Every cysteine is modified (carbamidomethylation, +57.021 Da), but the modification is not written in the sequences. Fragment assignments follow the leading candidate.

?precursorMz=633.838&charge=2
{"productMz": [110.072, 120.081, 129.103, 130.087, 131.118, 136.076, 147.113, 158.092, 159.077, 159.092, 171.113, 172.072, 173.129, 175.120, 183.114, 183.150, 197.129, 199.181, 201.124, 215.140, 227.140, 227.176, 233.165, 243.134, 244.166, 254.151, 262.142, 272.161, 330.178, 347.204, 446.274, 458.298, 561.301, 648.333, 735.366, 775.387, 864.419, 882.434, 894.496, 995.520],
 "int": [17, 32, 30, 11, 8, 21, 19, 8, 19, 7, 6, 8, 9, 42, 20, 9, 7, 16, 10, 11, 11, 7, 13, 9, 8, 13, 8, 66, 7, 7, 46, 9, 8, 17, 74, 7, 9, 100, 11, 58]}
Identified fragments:
175.120,y1 +R
347.204,y3 +TA
446.274,y4 +V
561.301,y5 +D
648.333,y6 +S
735.366,y7 +S
882.434,y8 +F
995.520,y9 +L
159.077,b2 +TG
272.161,b3 +I
158.092,y1-NH3
330.178,y3-NH3
864.419,y8-H2O
254.151,b3-H2O
244.166,a3
171.113,internal-GI
173.129,internal-VT-CO
183.114,internal-VT-H2O
199.181,internal-IL-CO
201.124,internal-VT
227.176,internal-IL
120.081,Imm-F
Proposed peptides:
* TGILFSSDVTAR, probability 99%
Elemental formula: C55H91N15O19 | Calculated mass: 1265.6616 Da | Intensity explained: 73% | Backbone bonds with an ion: 9 of 11 | Organism: Neurospora crassa

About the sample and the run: The sample was taken from Neurospora crassa. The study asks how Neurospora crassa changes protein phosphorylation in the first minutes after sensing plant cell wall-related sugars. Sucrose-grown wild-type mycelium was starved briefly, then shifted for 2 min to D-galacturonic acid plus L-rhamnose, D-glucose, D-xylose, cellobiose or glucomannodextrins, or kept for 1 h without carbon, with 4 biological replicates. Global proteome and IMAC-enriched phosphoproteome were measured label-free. enzyme=trypsin. Data acquired on Q Exactive.